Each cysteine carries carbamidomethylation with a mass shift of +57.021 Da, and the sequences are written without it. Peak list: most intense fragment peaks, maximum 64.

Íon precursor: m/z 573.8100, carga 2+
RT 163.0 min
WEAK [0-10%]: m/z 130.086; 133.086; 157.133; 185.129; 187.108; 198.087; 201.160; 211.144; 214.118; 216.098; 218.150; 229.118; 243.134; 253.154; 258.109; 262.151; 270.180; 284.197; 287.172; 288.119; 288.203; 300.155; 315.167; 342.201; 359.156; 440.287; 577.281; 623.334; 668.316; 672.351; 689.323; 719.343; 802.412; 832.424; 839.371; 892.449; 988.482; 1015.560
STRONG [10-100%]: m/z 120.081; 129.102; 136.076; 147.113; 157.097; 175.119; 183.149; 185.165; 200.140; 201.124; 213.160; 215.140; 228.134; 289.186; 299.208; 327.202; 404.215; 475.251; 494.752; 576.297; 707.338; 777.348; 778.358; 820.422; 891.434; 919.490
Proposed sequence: (carb)-ALVLMTADAAK
Posterior probability: 99%
Also possible: none
Mods: carbamylation on the N-terminus; Theoretical neutral mass: 1145.6114 Da; Error: -5.2 ppm; Intensity explained: 61%; Bond coverage: 9 of 10; Taxon: Homo sapiens; Precursor neutral mass: 1145.605 Da; Order taken from the database: A1-L2
Identified fragments: {"228.134": "b2", "820.422": "y8", "327.202": "b3", "707.338": "y7", "576.297": "y6", "129.102": "y1-H2O", "919.490": "y9", "147.113": "y1", "404.215": "y4", "299.208": "a3", "200.140": "a2", "185.165": "int. LV-CO", "201.124": "y2-NH3", "289.186": "y3", "213.160": "int. LV", "475.251": "y5", "258.109": "int. ADA", "359.156": "int. TADA", "130.086": "y1-NH3", "689.323": "y7-H2O", "218.150": "y2", "802.412": "y8-H2O", "440.287": "b4", "288.119": "int. TAD"}

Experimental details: Sample source (organism): Homo sapiens. Experimental condition: run type: fraction series; strain: HEK293; material: cells; dose: 250 µg peptide; fraction: 01. MS2 fragmentation method: HCD.